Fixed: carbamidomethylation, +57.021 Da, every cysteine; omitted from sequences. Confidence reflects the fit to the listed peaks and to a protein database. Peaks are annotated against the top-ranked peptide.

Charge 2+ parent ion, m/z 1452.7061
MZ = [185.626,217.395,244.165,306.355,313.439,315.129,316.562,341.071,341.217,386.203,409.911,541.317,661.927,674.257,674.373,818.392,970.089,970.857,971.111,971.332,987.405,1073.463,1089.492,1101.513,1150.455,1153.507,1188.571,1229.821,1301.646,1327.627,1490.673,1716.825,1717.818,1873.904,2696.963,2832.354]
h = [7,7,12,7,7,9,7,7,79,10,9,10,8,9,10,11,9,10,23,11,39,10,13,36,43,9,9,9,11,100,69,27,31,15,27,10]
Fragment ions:
| m/z | ion |
|---|---|
| 244.165 | y2 +PK |
| 341.217 | y3 +P |
| 818.392 | y7 |
| 1101.513 | y10 +PAD |
| 1327.627 | y12 +PE |
| 1490.673 | y13 +Y |
| 1716.825 | y15 +LI |
| 386.203 | b4 |
| 1089.492 | b11 |
| 1188.571 | b12 +V |
| 1301.646 | b13 +L |
| 315.129 | AQD internal |
| 1717.818 | y15 13C |
Best hit: VTNAQDFGAQGVLIYPEPADFSQDPPK
Assignment confidence: 90%
Protein match: Transferrin receptor protein 2 (TFR2, Q9UP52)
Species: Homo sapiens
Precursor neutral mass: 2903.398 Da
Order not shown by the fragments: V1-A4, Q5-G11, P16-E17, P18-D20, F21-D24, P26-K27

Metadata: The sample was taken from Homo sapiens. Experimental condition: method: Q Exactive, LC-MS/MS. Protein digestion was performed with trypsin. Fragmentation used: HCD.